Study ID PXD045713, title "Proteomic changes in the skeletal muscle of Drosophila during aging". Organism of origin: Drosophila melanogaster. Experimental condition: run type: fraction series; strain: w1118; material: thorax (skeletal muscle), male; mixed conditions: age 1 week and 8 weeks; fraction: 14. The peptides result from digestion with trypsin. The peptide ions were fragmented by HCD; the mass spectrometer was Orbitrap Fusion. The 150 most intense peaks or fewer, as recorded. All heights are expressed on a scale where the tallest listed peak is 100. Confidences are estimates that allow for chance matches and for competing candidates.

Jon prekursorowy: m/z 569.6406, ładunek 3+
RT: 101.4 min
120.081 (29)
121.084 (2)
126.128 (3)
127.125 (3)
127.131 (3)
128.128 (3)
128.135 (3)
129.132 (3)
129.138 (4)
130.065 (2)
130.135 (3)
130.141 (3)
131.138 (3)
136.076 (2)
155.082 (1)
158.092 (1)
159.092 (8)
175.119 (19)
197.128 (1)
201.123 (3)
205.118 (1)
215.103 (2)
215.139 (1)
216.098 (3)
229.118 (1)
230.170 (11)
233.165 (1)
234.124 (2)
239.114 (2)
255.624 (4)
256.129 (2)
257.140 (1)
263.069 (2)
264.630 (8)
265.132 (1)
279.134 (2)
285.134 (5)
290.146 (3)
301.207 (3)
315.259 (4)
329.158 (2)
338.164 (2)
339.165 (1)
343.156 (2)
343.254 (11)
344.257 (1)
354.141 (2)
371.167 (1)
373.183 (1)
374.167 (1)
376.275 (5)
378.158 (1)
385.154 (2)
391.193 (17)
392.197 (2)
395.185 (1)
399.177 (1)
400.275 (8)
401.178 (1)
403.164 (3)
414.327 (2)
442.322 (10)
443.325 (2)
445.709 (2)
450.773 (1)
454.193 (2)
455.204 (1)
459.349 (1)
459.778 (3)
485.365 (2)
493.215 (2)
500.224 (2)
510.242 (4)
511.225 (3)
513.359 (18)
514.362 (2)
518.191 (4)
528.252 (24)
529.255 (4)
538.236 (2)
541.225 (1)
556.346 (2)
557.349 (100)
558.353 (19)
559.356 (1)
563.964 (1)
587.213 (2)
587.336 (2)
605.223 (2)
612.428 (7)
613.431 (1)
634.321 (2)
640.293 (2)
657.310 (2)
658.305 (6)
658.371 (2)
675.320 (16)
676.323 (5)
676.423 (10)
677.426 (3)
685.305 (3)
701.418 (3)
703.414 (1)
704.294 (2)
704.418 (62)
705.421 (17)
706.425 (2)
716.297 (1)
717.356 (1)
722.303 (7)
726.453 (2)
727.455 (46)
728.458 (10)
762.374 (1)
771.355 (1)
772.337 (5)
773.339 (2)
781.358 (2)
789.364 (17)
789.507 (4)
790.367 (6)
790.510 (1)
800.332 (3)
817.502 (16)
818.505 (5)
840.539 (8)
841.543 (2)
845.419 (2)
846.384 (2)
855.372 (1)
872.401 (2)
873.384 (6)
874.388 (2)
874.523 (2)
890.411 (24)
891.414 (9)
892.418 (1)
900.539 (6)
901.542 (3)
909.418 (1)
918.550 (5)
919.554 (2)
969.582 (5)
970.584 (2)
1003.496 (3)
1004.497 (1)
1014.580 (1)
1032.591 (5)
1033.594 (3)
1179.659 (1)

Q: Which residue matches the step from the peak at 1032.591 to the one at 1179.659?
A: Difference 147.068, in line with phenylalanine (F) (residue mass 147.068).

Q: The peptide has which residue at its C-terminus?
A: Arginine (R)

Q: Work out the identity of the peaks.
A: 120.081 (imm. F), 121.084 (imm. F+i), 126.128 (reporter), 127.125 (reporter), 127.131 (reporter), 128.128 (reporter), 128.135 (reporter), 129.132 (reporter), 129.138 (reporter), 130.135 (reporter), 130.141 (reporter), 131.138 (reporter), 158.092 (y1-17), 175.119 (y1), 197.128 (LT-18 internal), 215.103 (VD internal), 215.139 (LT internal), 216.098 (TN internal), 230.170 (cleaved tag), 239.114 (HT internal), 255.624 (y4-18(2+)), 257.140 (FH-28 internal), 264.630 (y4(2+)), 265.132 (y4(2+)+i), 285.134 (FH internal), 290.146 (y2), 315.259 (a1), 329.158 (y5-18(2+)), 338.164 (y5(2+)), 343.254 (b1), 344.257 (b1+i), 354.141 (HTD internal), 373.183 (y3-18), 374.167 (y3-17), 391.193 (y3), 392.197 (y3+i), 395.185 (y6(2+)), 399.177 (NFH internal), 414.327 (a2), 442.322 (b2), 443.325 (b2+i), 445.709 (y7(2+)), 500.224 (TNFH internal), 510.242 (y4-18), 511.225 (y4-17), 528.252 (y4), 529.255 (y4+i), 557.349 (b3), 558.353 (b3+i), 559.356 (b3+2i), 563.964 (parent-17(3+)), 657.310 (y5-18), 675.320 (y5), 676.323 (y5+i), 676.423 (a4), 677.426 (a4+i), 704.418 (b4), 705.421 (b4+i), 706.425 (b4+2i), 771.355 (y6-18), 772.337 (y6-17), 773.339 (y6-17+i), 789.364 (y6), 789.507 (a5), 790.367 (y6+i), 790.510 (a5+i), 817.502 (b5), 818.505 (b5+i), 872.401 (y7-18), 873.384 (y7-17), 874.388 (y7-17+i), 890.411 (y7), 891.414 (y7+i), 892.418 (y7+2i), 900.539 (b6-18), 901.542 (b6-18+i), 918.550 (b6), 919.554 (b6+i), 1003.496 (y8), 1004.497 (y8+i), 1014.580 (b7-18), 1032.591 (b7), 1033.594 (b7+i), 1179.659 (b8)

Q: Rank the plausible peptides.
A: [TMT6plex]-LVDFLTNFHTDR, 0.99

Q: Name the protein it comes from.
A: Protein Mo25 (Mo25, P91891), residues 302 to 313.